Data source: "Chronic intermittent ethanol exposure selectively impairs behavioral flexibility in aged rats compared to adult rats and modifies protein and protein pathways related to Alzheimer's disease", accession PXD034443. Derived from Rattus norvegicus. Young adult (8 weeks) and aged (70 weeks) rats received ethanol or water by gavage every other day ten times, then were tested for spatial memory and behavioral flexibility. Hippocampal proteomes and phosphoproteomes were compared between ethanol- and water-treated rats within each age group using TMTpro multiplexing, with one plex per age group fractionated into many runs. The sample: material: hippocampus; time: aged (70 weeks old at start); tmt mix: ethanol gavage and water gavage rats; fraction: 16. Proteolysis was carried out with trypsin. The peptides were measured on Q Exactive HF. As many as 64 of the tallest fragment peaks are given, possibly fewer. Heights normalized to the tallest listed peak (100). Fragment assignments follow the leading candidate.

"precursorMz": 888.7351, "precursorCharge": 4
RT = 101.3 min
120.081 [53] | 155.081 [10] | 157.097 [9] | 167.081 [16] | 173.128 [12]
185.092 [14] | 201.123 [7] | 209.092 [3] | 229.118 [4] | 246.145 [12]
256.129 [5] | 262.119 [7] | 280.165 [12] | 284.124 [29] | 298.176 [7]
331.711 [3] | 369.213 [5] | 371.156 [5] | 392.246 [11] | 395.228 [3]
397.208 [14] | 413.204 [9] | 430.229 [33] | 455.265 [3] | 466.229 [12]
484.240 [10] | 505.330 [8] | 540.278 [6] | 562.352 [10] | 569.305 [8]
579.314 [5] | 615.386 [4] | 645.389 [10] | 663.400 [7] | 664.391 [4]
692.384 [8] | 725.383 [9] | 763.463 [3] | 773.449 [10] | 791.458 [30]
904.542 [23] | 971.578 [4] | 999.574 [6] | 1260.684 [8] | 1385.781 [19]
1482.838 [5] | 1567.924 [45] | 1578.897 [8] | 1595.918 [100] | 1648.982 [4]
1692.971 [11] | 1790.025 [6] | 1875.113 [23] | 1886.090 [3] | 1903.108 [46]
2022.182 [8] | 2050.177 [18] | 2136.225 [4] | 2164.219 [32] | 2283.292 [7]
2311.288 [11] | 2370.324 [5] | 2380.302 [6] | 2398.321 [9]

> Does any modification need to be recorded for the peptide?
Yes; a TMTpro tag on the N-terminus.

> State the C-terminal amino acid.
N, asparagine.

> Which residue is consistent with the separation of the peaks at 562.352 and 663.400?
The residue mass of threonine (T) is 101.048, which matches the gap of 101.048.

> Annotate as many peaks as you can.
246.15 y2
430.23 y4
392.25 b1
505.33 b2
562.35 b3
663.40 b4
791.46 b5
904.54 b6
1385.78 b10
1482.84 b11
1595.92 b12
1692.97 b13
1790.03 b14
1903.11 b15
2050.18 b16
2164.22 b17
2311.29 b18
2398.32 b19
229.12 y2-NH3
413.20 y4-NH3
540.28 y5-H2O
645.39 b4-H2O
773.45 b5-H2O
1578.90 b12-NH3
1886.09 b15-NH3
2380.30 b19-H2O
763.46 a5
1567.92 a12
1875.11 a15
2022.18 a16
2136.23 a17
2283.29 a18
2370.32 a19
155.08 int(PG)
157.10 int(SP-CO)
167.08 int(SP-H2O)
173.13 int(LS-CO)
185.09 int(SP)
201.12 int(LS)
262.12 int(FN)
280.17 int(PSL-H2O)
284.12 int(PGE)
298.18 int(PSL)
371.16 int(SPGE)
397.21 int(PGEL)
455.27 int(PPLF)
484.24 int(PGELS)
569.31 int(PPLFN)
692.38 int(PNNRPL)
120.08 immonium F

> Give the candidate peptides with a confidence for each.
(+304.21)-SLGTQLPNNRPLPPLFNFSPGELSIQPSLN, 99%

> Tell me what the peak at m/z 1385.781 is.
The annotation at m/z 1385.781 is b10, which stands for the first 10 residues (SLGTQLPNNR), charge 1+.

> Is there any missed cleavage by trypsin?
Count: 0.

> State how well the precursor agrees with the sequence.
The mass error is +0.1 ppm, as the calculated m/z is 888.7350.